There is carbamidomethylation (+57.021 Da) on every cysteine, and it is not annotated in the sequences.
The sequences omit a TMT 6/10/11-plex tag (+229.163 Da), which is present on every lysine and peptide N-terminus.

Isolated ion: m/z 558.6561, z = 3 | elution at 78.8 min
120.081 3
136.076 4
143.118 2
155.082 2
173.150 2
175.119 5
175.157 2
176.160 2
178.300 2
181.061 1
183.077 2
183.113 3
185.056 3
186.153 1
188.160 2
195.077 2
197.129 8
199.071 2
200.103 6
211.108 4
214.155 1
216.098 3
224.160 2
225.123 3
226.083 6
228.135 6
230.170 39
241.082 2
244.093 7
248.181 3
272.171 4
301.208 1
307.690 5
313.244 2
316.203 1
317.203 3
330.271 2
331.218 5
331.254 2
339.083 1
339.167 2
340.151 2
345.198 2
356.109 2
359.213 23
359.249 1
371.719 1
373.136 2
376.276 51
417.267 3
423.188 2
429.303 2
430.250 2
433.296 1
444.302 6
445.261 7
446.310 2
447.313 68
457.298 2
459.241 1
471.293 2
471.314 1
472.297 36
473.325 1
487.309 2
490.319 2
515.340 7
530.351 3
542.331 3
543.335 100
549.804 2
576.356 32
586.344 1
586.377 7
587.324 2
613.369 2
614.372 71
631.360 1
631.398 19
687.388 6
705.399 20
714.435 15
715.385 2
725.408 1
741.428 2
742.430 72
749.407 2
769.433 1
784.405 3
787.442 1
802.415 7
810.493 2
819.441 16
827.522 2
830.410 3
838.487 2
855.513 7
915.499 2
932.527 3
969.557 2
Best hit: ELAAQLNEEAK
Certainty: very strong, 99%
Mods: only the fixed ones
Elemental formula: C67[13C]8H126N16[15N]2O24
Theoretical neutral mass: 1672.9401 Da
Precursor error: +3.8 ppm
Bond coverage: 10 of 10
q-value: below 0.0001
Measured neutral mass: 1672.946 Da
Annotated peaks:
- 200.10: internal AQ
- 216.10: internal NE-CO
- 224.16: y2++
- 226.08: internal NE-H2O
- 228.14: internal LN
- 230.17: whole tag
- 244.09: internal NE
- 331.22: a1+
- 359.21: b1+
- 359.25: y1-NH3+
- 373.14: internal NEE
- 376.28: y1+
- 429.30: y2-H2O+
- 444.30: a2+
- 447.31: y2+
- 472.30: b2+
- 515.34: a3+
- 543.34: b3+
- 576.36: y3+
- 586.38: a4+
- 614.37: b4+
- 687.39: y4-H2O+
- 705.40: y4+
- 714.44: a5+
- 725.41: b5-NH3+
- 742.43: b5+
- 802.42: y5-NH3+
- 819.44: y5+
- 827.52: a6+
- 838.49: b6-NH3+
- 855.51: b6+
- 915.50: y6-NH3+
- 932.53: y6+
- 969.56: b7+

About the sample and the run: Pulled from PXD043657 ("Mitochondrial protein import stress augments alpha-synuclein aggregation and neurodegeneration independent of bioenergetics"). This one is from Mus musculus. Conditions of this sample: material: spinal cord, Triton X-100 insoluble fraction; extract: 0.5% Triton X-100 insoluble fraction. Digestion protease: trypsin. The data come from Orbitrap Fusion Lumos.